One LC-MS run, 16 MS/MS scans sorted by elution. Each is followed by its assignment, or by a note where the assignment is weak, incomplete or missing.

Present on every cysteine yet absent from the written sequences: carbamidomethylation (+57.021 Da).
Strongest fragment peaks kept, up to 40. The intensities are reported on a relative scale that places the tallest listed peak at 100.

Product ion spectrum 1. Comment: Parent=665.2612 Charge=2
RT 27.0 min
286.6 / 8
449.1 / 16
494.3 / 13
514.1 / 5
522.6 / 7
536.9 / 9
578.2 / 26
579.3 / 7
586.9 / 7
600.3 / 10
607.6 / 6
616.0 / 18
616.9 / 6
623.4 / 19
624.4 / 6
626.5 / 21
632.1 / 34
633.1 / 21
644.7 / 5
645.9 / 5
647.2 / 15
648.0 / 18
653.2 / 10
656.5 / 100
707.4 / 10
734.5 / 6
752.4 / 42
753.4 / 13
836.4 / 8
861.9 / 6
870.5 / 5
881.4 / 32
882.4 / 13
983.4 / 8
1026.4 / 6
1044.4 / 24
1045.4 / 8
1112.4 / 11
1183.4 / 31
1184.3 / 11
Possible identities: {"[Formyl]-EQYEEEM[Oxidation]EAK": "high, 90%"}
Mods: formylation on the N-terminus and oxidation on M7
Calculated mass: 1328.5078 Da
Intensity explained: 68%
Source protein: Myosin-6 (Myh6, Q02566)
Identified fragments:
m/z 656.5: prec-H2O²⁺
m/z 752.4: y6
m/z 881.4: y7
m/z 1183.4: b9
m/z 578.2: b4
m/z 1044.4: y8
m/z 623.4: y5
m/z 449.1: b3
m/z 494.3: y4
m/z 882.4: y7 isotope
m/z 753.4: y6 isotope
m/z 1112.4: b8
m/z 1184.3: b9 isotope
m/z 707.4: b5
m/z 1045.4: y8 isotope
m/z 836.4: b6
m/z 983.4: b7
m/z 586.9: y9²⁺
m/z 579.3: b4 isotope
m/z 522.6: y8²⁺
m/z 1026.4: y8-H2O
m/z 624.4: y5 isotope
m/z 734.5: y6-H2O

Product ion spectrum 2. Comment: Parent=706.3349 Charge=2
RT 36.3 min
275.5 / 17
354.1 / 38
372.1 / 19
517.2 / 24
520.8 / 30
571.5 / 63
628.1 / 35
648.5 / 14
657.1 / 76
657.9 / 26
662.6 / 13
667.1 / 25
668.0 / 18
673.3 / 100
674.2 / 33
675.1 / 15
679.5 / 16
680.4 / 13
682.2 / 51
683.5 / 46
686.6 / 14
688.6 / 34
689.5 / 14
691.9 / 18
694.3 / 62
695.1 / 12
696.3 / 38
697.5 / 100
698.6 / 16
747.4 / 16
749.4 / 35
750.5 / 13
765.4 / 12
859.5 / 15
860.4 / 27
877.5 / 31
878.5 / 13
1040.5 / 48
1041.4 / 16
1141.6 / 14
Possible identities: {"[Formyl]-ELTYQTEEDKK": "high, 85%"}
Mods: formylation on the N-terminus
Calculated mass: 1410.6515 Da
Intensity explained: 45%
Source protein: Myosin-6 (Myh6, Q02566)
Identified fragments:
m/z 697.5: prec-H2O²⁺
m/z 571.5: y9²⁺
m/z 1040.5: y8
m/z 354.1: b3-H2O
m/z 749.4: y6
m/z 628.1: y10²⁺
m/z 877.5: y7
m/z 520.8: y8²⁺
m/z 860.4: y7-NH3
m/z 517.2: b4-H2O
m/z 372.1: b3
m/z 747.4: b6-NH3
m/z 1041.4: y8 isotope
m/z 859.5: y7-H2O
m/z 648.5: y5
m/z 1141.6: y9
m/z 878.5: y7 isotope
m/z 750.5: y6 isotope

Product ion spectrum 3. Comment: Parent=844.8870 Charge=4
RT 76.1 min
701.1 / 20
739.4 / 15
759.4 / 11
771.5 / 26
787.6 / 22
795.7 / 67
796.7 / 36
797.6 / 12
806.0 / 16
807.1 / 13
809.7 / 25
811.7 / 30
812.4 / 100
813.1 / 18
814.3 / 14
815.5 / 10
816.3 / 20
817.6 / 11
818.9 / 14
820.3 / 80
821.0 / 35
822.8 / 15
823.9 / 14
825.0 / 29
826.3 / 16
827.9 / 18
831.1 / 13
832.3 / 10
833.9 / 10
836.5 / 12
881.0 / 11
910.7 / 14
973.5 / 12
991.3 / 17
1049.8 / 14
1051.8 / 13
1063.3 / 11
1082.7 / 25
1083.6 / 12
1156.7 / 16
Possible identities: no confident match

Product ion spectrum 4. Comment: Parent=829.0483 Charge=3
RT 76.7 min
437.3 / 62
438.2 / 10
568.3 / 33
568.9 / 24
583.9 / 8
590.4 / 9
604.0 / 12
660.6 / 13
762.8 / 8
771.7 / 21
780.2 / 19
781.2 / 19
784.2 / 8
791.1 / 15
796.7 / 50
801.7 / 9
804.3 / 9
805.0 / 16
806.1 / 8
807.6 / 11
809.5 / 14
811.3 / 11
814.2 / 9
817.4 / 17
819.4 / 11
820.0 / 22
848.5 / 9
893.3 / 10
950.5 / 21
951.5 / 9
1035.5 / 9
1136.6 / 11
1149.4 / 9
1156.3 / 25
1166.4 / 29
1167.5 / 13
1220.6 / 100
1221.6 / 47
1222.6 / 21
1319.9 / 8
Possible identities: {"[Formyl]-SHTVAAQGGINAALGNM[Oxidation]EEDNWR": "very low, 30%"}
Identified fragments:
m/z 568.3: b12²⁺
m/z 1166.4: y9
m/z 1156.3: b22²⁺
m/z 950.5: b10
m/z 780.2: b8
m/z 809.5: a9
m/z 660.6: b14²⁺
m/z 1167.5: y9 isotope
m/z 604.0: b13²⁺
m/z 819.4: b17²⁺ or b9-H2O
m/z 848.5: y6
m/z 951.5: b10 isotope
m/z 1149.4: y9-NH3
m/z 590.4: y4
m/z 583.9: y9²⁺
m/z 1319.9: b14

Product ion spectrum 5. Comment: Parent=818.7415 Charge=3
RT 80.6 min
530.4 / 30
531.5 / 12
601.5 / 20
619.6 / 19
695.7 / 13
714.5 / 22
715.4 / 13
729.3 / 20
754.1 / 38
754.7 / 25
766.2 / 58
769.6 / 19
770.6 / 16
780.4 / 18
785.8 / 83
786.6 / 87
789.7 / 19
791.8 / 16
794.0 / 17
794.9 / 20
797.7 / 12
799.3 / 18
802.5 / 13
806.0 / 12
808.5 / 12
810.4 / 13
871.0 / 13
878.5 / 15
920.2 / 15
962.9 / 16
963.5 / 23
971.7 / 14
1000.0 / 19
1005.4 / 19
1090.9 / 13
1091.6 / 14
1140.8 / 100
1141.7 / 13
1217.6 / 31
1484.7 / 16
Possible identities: {"LTIEEDEEEEPVALQQAQQVR": "high, 90%"}
Mods: none
Calculated mass: 2453.1922 Da
Intensity explained: 31%
Source protein: Caveolae-associated protein 2 (Cavin2, Q63918)
Specificity: one end was not made by the enzyme
Identified fragments:
m/z 1140.8: y10 or b20²⁺
m/z 1217.6: b10
m/z 530.4: y4
m/z 601.5: y5
m/z 729.3: y6
m/z 619.6: y11²⁺
m/z 799.3: b14²⁺
m/z 962.9: b17²⁺
m/z 1484.7: b13
m/z 802.5: a7
m/z 531.5: y4 isotope

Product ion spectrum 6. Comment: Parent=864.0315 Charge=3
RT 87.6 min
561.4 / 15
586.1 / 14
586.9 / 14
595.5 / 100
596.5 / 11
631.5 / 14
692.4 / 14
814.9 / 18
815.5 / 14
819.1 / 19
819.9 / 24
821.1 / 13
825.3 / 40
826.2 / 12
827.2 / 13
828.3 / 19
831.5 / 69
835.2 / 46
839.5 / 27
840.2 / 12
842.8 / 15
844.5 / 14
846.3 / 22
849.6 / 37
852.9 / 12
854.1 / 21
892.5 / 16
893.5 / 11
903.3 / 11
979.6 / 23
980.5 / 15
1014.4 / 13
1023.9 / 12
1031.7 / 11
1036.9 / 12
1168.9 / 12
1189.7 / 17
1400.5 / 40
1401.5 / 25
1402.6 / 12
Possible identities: {"YAYFN[Deamidated]GCSS[Phospho]PTAPLSPM[Oxidation]SPPGYK via the M+1 peak": "low, 50%"}
Identified fragments:
m/z 595.5: y11²⁺
m/z 831.5: prec-H3PO4³⁺
m/z 1400.5: b12
m/z 849.6: b15²⁺
m/z 1401.5: b12 isotope
m/z 979.6: y9
m/z 1189.7: y11
m/z 892.5: y8
m/z 980.5: y9 isotope
m/z 561.4: y5
m/z 893.5: y8 isotope

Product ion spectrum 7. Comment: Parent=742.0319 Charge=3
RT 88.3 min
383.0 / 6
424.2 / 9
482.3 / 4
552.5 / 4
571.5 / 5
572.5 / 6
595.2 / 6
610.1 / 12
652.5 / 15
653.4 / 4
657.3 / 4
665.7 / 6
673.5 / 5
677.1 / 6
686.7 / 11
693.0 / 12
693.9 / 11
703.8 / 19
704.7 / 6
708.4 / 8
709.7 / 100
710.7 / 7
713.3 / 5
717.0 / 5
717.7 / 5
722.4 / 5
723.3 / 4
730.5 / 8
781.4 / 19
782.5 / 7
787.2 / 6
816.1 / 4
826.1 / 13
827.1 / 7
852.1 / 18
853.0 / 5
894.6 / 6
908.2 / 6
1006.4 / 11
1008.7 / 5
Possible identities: {"PSRT[Phospho]PEEEPLNLEGLVAHR": "moderate, 70%", "PS[Phospho]RTPEEEPLNLEGLVAHR": "very low, 30%"}
The doubt is over which residue is modified.
Source protein: Tensin-1 (Tns1, E9Q0S6)
Identified fragments (top candidate):
m/z 709.7: prec-H3PO4³⁺
m/z 781.4: y7
m/z 703.8: y18-H2O³⁺
m/z 852.1: y15²⁺
m/z 652.5: y6
m/z 610.1: y11²⁺
m/z 1006.4: b8
m/z 424.2: b4-H3PO4
m/z 782.5: y7 isotope
m/z 894.6: y8
m/z 908.2: b17-H3PO4²⁺
m/z 673.5: b12-H3PO4²⁺
m/z 722.4: b12²⁺
m/z 1008.7: y9
m/z 653.4: y6 isotope
m/z 482.3: y4

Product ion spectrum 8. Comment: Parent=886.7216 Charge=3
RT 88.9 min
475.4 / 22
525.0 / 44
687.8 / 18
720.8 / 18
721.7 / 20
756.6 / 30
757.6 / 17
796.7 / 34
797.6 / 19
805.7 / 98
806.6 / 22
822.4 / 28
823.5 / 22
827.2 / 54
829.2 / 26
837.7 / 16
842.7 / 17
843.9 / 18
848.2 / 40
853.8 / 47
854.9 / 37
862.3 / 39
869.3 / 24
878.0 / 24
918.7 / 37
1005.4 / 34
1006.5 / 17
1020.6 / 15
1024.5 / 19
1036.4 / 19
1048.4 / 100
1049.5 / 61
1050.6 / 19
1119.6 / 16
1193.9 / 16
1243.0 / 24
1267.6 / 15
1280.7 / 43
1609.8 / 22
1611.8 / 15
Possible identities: {"SRSPVDS[Phospho]PVPASMFAPEPSS[Phospho]PGAAR via the M+1 peak": "very low, 25%", "SRS[Phospho]PVDSPVPASMFAPEPSS[Phospho]PGAAR via the M+1 peak": "very low, 20%", "SRSPVDS[Phospho]PVPASMFAPEPS[Phospho]SPGAAR via the M+1 peak": "very low, 5%"}
The doubt is over which residue is modified.
Identified fragments (top candidate):
m/z 1048.4: y10
m/z 805.7: b15²⁺
m/z 1049.5: y10 isotope
m/z 827.2: y16²⁺
m/z 853.8: prec-H3PO4³⁺
m/z 525.0: y10²⁺
m/z 918.7: b17²⁺
m/z 1005.4: b9
m/z 756.6: b15-H3PO4²⁺
m/z 822.4: y8
m/z 869.3: b17-H3PO4²⁺
m/z 1609.8: b15
m/z 687.8: b13-NH3²⁺ or b13-H2O²⁺
m/z 720.8: b14-H3PO4²⁺
m/z 1006.5: b9 isotope
m/z 1119.6: y11

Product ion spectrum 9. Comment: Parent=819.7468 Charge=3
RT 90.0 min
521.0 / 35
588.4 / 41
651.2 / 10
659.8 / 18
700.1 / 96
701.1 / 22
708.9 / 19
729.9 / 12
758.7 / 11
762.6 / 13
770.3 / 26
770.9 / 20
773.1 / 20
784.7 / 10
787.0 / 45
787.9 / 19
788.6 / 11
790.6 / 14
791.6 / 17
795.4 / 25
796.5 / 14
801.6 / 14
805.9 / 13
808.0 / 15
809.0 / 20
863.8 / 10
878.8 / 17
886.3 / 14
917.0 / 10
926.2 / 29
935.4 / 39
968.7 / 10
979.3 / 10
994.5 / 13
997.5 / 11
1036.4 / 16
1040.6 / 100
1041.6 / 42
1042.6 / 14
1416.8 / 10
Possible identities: {"KTPATPS[Phospho]PEGVTAVPLEIPPCSK via the M+1 peak": "low, 50%", "KTPAT[Phospho]PSPEGVTAVPLEIPPCSK via the M+1 peak": "very low, 15%", "KT[Phospho]PATPSPEGVTAVPLEIPPCSK via the M+1 peak": "very low, 10%", "KTPATPSPEGVT[Phospho]AVPLEIPPCSK via the M+1 peak": "very low, 10%"}
The doubt is over which residue is modified.
Source protein: Nascent polypeptide-associated complex subunit alpha, muscle-specific form (Naca, P70670)
Identified fragments (top candidate):
m/z 1040.6: y9
m/z 787.0: prec-H3PO4³⁺
m/z 1041.6: y9 isotope
m/z 588.4: y5
m/z 935.4: b18²⁺
m/z 521.0: y9²⁺
m/z 926.2: b18-H2O²⁺
m/z 659.8: b14-H3PO4²⁺ or b13²⁺
m/z 878.8: b17²⁺
m/z 886.3: b18-H3PO4²⁺
m/z 762.6: b8-H3PO4
m/z 1416.8: b14

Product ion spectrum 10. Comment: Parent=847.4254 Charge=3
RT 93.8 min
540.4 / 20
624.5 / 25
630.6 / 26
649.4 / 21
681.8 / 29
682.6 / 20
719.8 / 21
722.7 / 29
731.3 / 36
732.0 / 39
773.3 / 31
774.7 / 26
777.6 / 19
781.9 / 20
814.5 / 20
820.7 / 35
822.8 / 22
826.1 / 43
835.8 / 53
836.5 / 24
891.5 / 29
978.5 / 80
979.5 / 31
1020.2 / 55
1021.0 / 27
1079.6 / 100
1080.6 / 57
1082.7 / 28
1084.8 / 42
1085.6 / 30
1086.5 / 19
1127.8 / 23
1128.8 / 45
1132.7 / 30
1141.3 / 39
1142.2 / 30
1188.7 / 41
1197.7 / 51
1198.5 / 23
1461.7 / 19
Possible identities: {"[Formyl]-EKSEFKLELDDVTSNM[Oxidation]EQIIK": "low, 55%", "EKS[Formyl]EFKLELDDVTSNM[Oxidation]EQIIK": "very low, 5%"}
The doubt is over which residue is modified.
Identified fragments (top candidate):
m/z 1079.6: y9
m/z 978.5: y8
m/z 1080.6: y9 isotope
m/z 1020.2: y17²⁺
m/z 1197.7: b20²⁺
m/z 826.1: y14²⁺
m/z 1084.8: y18²⁺ or b18²⁺
m/z 1188.7: b20-H2O²⁺
m/z 1141.3: b19²⁺
m/z 731.3: b12²⁺
m/z 979.5: y8 isotope
m/z 1132.7: b9
m/z 722.7: b12-H2O²⁺
m/z 681.8: b11²⁺
m/z 891.5: y7
m/z 630.6: y5
m/z 624.5: b10²⁺
m/z 649.4: b5
m/z 540.4: y9²⁺
m/z 781.9: b13²⁺
m/z 1461.7: b12
m/z 777.6: y6 or b6

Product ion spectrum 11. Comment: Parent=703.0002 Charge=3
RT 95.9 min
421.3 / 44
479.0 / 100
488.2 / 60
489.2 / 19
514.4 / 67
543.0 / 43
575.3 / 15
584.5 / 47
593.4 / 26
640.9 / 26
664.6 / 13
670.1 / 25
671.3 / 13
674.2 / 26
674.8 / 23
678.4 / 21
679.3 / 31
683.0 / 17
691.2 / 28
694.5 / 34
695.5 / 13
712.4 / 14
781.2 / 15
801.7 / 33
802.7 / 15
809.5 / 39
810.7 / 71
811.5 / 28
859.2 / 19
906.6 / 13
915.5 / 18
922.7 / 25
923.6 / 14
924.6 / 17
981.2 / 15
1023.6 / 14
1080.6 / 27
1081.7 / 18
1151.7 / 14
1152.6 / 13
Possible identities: {"[Formyl]-RTSDSHEDAGTLDFSSLLK": "high, 90%"}
Mods: formylation on the N-terminus
Calculated mass: 2105.9865 Da
Intensity explained: 71%
Source protein: Myosin-binding protein C, cardiac-type (Mybpc3, Q3UIK0)
Identified fragments:
m/z 479.0: b8²⁺
m/z 810.7: y15²⁺
m/z 514.4: b9²⁺
m/z 488.2: b4
m/z 584.5: b11-H2O²⁺
m/z 421.3: b7²⁺
m/z 543.0: b10²⁺
m/z 809.5: y7
m/z 694.5: y6
m/z 1080.6: y10
m/z 593.4: b11²⁺
m/z 640.9: b12-H2O²⁺
m/z 922.7: y8
m/z 489.2: b4 isotope
m/z 1081.7: y10 isotope
m/z 915.5: b17-H2O²⁺
m/z 924.6: b17²⁺
m/z 981.2: b18²⁺
m/z 781.2: b14²⁺
m/z 575.3: b5
m/z 923.6: y8 isotope
m/z 1151.7: y11
m/z 712.4: b6
m/z 1023.6: y9
m/z 695.5: y6 isotope

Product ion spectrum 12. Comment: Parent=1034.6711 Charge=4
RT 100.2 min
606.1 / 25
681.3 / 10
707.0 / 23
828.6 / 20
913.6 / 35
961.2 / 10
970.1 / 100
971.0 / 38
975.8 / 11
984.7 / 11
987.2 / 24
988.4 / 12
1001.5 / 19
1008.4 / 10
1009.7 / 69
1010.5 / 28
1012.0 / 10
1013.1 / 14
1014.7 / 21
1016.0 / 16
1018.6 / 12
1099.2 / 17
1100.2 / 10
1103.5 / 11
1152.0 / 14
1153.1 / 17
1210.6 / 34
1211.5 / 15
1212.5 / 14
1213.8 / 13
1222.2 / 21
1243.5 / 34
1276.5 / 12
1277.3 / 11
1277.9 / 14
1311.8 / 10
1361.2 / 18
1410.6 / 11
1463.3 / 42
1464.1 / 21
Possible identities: {"YTHGRASEEY[Phospho]ECYVIPEEEDEEEPADVFCITCK via the M+1 peak": "very low, 25%", "YTHGRAS[Phospho]EEYECYVIPEEEDEEEPADVFCITCK via the M+1 peak": "very low, 20%", "YTHGRASEEYECY[Phospho]VIPEEEDEEEPADVFCITCK via the M+1 peak": "very low, 20%", "Y[Phospho]THGRASEEYECYVIPEEEDEEEPADVFCITCK via the M+1 peak": "very low, 15%"}
The doubt is over which residue is modified.
Identified fragments (top candidate):
m/z 970.1: b15²⁺
m/z 1009.7: b16-H2O²⁺
m/z 1463.3: b23²⁺
m/z 913.6: b14²⁺
m/z 1243.5: b30³⁺
m/z 1210.6: y10
m/z 606.1: y10²⁺
m/z 828.6: y6
m/z 1099.2: y18²⁺
m/z 1211.5: y10 isotope
m/z 1018.6: b16²⁺
m/z 681.3: y5
m/z 1008.4: b24³⁺

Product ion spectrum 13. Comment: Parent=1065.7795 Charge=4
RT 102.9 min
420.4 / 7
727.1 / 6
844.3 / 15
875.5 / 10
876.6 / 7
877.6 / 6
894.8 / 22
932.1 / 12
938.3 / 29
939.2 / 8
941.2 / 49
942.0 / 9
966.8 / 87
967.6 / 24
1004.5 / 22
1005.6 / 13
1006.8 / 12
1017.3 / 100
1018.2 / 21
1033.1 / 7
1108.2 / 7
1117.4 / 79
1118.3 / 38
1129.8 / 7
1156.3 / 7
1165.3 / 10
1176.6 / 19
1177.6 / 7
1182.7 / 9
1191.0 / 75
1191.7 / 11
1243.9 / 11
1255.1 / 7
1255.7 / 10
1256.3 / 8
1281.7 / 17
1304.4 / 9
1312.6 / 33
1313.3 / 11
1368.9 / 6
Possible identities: {"[Formyl]-MFILDKVEGDTCSLNEFSITGSTYAPIGEVQKDDKPVK": "very low, 35%"}
Identified fragments:
m/z 1017.3: y19²⁺
m/z 966.8: y18²⁺
m/z 1117.4: y21²⁺
m/z 1191.0: y22²⁺
m/z 941.2: b16²⁺
m/z 1312.6: y24²⁺
m/z 938.3: y17²⁺
m/z 1004.5: b8
m/z 894.8: y16²⁺
m/z 1176.6: b10
m/z 844.3: y15²⁺
m/z 1005.6: b8 isotope
m/z 875.5: b7
m/z 1165.3: b20²⁺
m/z 1255.1: y23²⁺
m/z 420.4: b3
m/z 1108.2: y21-H2O²⁺
m/z 1177.6: b10 isotope
m/z 727.1: y13²⁺
m/z 1368.9: y25²⁺

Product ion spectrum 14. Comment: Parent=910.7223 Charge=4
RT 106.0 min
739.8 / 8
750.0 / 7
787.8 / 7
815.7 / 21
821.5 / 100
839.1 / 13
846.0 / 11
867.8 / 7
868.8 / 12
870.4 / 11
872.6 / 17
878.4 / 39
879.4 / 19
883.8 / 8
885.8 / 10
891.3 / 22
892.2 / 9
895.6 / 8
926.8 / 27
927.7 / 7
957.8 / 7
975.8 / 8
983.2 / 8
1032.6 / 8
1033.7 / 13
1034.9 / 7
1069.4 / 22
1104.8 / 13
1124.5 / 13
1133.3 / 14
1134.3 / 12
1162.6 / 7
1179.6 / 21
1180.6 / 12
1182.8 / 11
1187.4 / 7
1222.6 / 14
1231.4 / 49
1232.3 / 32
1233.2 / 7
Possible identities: {"[Formyl]-KLDALTTGFGFPVGAATLADEVGVDVAQHVAEDLGK": "very low, 30%"}
Identified fragments:
m/z 821.5: y25³⁺
m/z 1231.4: y25²⁺
m/z 926.8: y18²⁺
m/z 1069.4: y21²⁺
m/z 1179.6: b11
m/z 1133.3: y23²⁺
m/z 1033.7: y20²⁺
m/z 1104.8: y22²⁺
m/z 1180.6: b11 isotope
m/z 870.4: y26³⁺
m/z 1182.8: y24²⁺
m/z 983.2: y19²⁺
m/z 1032.6: b10
m/z 1162.6: b11-NH3

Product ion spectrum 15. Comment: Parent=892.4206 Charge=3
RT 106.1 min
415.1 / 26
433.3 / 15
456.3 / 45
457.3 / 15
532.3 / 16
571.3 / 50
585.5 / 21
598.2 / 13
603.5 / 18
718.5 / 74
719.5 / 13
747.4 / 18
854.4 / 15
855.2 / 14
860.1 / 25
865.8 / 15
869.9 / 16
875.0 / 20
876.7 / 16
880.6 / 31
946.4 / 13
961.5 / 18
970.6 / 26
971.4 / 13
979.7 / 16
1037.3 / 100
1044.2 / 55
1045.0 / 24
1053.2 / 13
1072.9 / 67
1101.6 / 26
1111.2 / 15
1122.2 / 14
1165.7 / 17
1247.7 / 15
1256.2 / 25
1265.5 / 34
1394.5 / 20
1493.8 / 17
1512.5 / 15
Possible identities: {"[Formyl]-TVGM[Oxidation]VAGDEESYEVFADLFDPVIK": "low, 40%"}
Identified fragments:
m/z 1037.3: y18²⁺
m/z 718.5: y6
m/z 1072.9: y19²⁺
m/z 1044.2: b19-H2O²⁺
m/z 571.3: y5
m/z 456.3: y4
m/z 1265.5: b23²⁺ or b12-H2O
m/z 970.6: b18-H2O²⁺
m/z 1101.6: b20-H2O²⁺
m/z 415.1: b4-H2O
m/z 1256.2: b23-H2O²⁺
m/z 1394.5: b13-H2O
m/z 747.4: a8 or b14-H2O²⁺
m/z 532.3: b5
m/z 979.7: b18²⁺
m/z 457.3: y4 isotope
m/z 433.3: b4
m/z 865.8: b16²⁺
m/z 1122.2: y20²⁺
m/z 719.5: y6 isotope
m/z 946.4: y8
m/z 1053.2: b19²⁺

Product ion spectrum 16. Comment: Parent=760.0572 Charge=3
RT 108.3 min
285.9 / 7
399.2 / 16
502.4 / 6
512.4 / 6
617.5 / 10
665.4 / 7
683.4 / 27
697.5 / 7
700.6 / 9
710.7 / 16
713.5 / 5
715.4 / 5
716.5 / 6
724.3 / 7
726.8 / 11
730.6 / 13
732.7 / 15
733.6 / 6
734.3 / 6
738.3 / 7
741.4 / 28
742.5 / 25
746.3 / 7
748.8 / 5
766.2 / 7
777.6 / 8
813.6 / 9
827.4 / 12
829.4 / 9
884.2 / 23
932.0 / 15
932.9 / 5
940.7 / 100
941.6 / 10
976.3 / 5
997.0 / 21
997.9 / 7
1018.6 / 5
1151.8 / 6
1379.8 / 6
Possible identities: {"[Formyl]-DAAIIDVTSSFTSLVLDNVNR": "low, 40%"}
Identified fragments:
m/z 940.7: y17²⁺
m/z 884.2: y16²⁺
m/z 997.0: y18²⁺
m/z 399.2: b4
m/z 730.6: y6
m/z 827.4: b8
m/z 726.8: y13²⁺
m/z 617.5: y5
m/z 829.4: y7
m/z 766.2: b15-H2O²⁺
m/z 512.4: b5
m/z 502.4: y4
m/z 716.5: b14-H2O²⁺
m/z 713.5: y6-NH3

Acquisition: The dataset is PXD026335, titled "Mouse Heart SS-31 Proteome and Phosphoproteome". The sample is from Mus musculus. The study asks how aging changes the heart proteome and phosphoproteome in mice, and whether the mitochondria-targeted peptide elamipretide (SS-31) reverses these changes. Hearts from young mice, old mice, and old mice treated with elamipretide for 8 weeks were analysed by label-free shotgun proteomics. Experimental condition: material: heart; extract: phosphopeptide enrichment (Fe-IMAC); method: LTQ Orbitrap Velos, CID ion trap MS/MS. Digestion protease: trypsin. The peptide ions were fragmented by CID. The fragment scans are low resolution (about ±0.5 m/z).